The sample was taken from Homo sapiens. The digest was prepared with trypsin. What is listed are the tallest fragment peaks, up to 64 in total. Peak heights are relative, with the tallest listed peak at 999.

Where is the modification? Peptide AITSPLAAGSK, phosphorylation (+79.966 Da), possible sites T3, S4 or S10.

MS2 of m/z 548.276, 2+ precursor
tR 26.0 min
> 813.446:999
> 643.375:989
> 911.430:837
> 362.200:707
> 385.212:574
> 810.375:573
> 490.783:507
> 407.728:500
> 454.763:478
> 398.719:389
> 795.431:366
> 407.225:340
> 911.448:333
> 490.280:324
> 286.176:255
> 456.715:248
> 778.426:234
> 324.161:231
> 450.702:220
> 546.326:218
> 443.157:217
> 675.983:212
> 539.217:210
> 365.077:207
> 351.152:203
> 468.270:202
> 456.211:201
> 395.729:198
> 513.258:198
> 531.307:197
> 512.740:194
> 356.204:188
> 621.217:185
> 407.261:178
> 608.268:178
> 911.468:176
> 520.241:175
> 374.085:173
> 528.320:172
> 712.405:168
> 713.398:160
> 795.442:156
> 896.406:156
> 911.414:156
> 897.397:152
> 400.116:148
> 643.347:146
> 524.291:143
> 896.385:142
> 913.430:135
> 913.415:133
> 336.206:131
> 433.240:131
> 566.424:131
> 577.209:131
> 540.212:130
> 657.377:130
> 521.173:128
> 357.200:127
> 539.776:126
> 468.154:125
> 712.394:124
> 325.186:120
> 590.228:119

Modified at S4: AITS[Phospho]PLAAGSK. Placement on S4 fits b3 at 286.176 and y8 at 810.375; placement on T3 does not. The ions y4 at 362.200, y6 at 546.326 and y7 at 643.375 fit S4 and not S10.

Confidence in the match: 0.99
Annotation: 362.200 y4; 433.240 y5; 546.326 y6; 643.375 y7; 810.375 y8; 911.430 y9; 456.211 y9(2+); 286.176 b3; 528.320 y6-H2O; 712.394 y8-H3PO4; 813.446 y9-H3PO4; 407.225 y9-H3PO4(2+)